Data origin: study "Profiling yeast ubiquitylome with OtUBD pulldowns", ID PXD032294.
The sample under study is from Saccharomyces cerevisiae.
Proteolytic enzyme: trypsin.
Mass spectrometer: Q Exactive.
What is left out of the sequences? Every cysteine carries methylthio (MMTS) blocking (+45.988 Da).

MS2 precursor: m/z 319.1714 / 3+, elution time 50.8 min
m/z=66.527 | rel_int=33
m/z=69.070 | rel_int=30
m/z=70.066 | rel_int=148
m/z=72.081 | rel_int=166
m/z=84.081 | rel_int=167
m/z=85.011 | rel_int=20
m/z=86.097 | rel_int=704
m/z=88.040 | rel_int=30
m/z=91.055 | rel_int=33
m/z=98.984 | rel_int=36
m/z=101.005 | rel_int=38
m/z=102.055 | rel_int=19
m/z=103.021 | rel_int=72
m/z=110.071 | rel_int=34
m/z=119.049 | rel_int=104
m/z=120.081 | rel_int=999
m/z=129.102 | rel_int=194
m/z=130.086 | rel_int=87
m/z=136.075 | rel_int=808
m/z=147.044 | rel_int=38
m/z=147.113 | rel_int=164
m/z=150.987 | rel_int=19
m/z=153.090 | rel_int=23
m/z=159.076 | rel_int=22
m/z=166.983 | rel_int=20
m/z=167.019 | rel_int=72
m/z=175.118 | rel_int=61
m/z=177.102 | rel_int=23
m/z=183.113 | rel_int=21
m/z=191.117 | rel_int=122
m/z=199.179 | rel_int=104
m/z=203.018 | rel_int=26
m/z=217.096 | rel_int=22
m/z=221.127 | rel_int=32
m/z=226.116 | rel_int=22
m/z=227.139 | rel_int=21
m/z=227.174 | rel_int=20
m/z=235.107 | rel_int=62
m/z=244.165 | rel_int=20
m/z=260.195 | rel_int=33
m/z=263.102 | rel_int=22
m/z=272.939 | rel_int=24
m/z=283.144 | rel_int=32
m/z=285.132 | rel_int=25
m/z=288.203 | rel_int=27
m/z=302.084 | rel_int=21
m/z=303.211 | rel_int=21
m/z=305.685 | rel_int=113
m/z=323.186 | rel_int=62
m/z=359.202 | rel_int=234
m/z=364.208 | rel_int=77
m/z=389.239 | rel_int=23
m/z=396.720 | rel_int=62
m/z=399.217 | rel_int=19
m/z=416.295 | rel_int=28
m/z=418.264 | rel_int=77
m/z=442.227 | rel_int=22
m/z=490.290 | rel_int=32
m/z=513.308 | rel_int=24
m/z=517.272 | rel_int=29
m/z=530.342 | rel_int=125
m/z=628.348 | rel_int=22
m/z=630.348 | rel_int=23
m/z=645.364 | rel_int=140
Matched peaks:
  84.081 immonium K-NH3
  86.097 immonium L/I
  88.040 immonium D
  120.081 immonium F
  129.102 y_1-H2O
  130.086 y_1-NH3
  136.075 immonium Y
  147.113 y_1
  235.107 internal FD-CO
  263.102 internal FD
  283.144 a_2
  303.211 y_2
  323.186 y_5++
  396.720 y_6++
  416.295 y_3
  513.308 y_4-NH3
  530.342 y_4
  645.364 y_5
Peptide: YFDNIRK
P(correct): 0.99
Modified residues: none
Monoisotopic mass: 954.4923 Da
Bonds covered: 6 of 6
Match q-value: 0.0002
Protein: Pre-mRNA-splicing factor ATP-dependent RNA helicase PRP43 (PRP43, P53131)
Measured neutral mass: 954.492 Da